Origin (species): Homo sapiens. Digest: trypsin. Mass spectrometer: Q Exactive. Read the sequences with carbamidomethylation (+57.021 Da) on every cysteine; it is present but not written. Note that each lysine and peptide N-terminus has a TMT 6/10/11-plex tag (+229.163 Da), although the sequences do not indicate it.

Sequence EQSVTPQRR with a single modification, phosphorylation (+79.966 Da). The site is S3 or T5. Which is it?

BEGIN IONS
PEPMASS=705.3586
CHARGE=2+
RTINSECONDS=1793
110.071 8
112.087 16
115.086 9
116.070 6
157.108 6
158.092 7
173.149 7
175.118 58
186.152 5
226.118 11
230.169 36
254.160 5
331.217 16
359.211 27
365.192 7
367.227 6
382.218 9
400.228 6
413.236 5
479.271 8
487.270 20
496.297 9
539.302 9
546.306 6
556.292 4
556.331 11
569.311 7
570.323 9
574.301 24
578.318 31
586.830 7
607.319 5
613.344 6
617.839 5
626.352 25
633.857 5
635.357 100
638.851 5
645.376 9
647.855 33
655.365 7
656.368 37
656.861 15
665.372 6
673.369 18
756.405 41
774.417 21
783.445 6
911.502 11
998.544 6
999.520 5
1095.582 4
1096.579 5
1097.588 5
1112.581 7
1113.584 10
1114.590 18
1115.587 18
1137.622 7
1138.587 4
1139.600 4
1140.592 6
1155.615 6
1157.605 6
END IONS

For b3 at 574.301 and b4 at 673.369, T5 gives a match and placement on S3 gives none. The location is T5: EQSVT[+79.9663]PQRR.

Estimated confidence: firm
Ions assigned:
175.118: y1 +R
331.217: y2 +R
556.331: y4 +PQ
359.211: b1 +E
487.270: b2 +Q
574.301: b3 +S
673.369: b4 +V
157.108: y1-H2O
158.092: y1-NH3
539.302: y4-NH3
413.236: y7-H3PO4^2
556.292: b3-H2O
655.365: b4-H2O
756.405: b5-H3PO4
1137.622: b8-H3PO4
569.311: b8-H3PO4^2
546.306: a3
645.376: a4
656.368: p-H3PO4^2
382.218: internal PQR
112.087: immonium R-NH3
230.169: intact tag